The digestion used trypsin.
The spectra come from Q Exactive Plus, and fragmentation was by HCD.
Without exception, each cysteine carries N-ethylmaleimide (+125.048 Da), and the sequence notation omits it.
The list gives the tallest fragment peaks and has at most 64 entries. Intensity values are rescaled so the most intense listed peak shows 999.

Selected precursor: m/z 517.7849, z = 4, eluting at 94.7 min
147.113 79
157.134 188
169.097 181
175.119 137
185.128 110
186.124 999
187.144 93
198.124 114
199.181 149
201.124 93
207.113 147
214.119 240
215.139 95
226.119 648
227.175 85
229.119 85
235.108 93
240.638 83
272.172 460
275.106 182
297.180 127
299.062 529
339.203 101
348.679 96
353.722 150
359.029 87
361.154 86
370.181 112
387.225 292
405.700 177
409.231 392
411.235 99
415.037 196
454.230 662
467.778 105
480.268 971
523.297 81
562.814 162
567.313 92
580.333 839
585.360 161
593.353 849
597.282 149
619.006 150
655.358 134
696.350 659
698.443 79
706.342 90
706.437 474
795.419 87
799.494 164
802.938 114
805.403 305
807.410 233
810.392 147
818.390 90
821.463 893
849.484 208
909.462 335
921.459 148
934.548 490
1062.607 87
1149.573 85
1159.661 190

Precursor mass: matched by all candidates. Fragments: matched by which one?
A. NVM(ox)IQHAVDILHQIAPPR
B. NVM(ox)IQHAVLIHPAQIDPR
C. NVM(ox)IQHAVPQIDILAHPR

C, sequence NVM(ox)IQHAVPQIDILAHPR.

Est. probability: 0.99
What each peak is: 175.119 -> y1 +R, 272.172 -> y2 +P, 409.231 -> y3 +H, 480.268 -> y4 +A, 240.638 -> y4²⁺, 593.353 -> y5 +L, 297.180 -> y5²⁺, 706.437 -> y6 +I, 353.722 -> y6²⁺, 821.463 -> y7 +D, 411.235 -> y7²⁺, 934.548 -> y8 +I, 467.778 -> y8²⁺, 1062.607 -> y9 +Q, 1159.661 -> y10 +P, 580.333 -> y10²⁺, 387.225 -> y10³⁺, 619.006 -> y16³⁺, 214.119 -> b2 +NV, 361.154 -> b3 +M(ox), 370.181 -> b6²⁺ +IQH, 810.392 -> b7 +A, 405.700 -> b7²⁺, 909.462 -> b8 +V, 523.297 -> y9-NH3²⁺, 186.124 -> a2, 157.134 -> internal LA-CO, 185.128 -> internal LA, 198.124 -> internal PQ-CO, 199.181 -> internal IL-CO, 201.124 -> internal ID-CO, 226.119 -> internal PQ, 227.175 -> internal IL, 229.119 -> internal ID, 339.203 -> internal PQI, 454.230 -> internal PQID, 567.313 -> internal PQIDI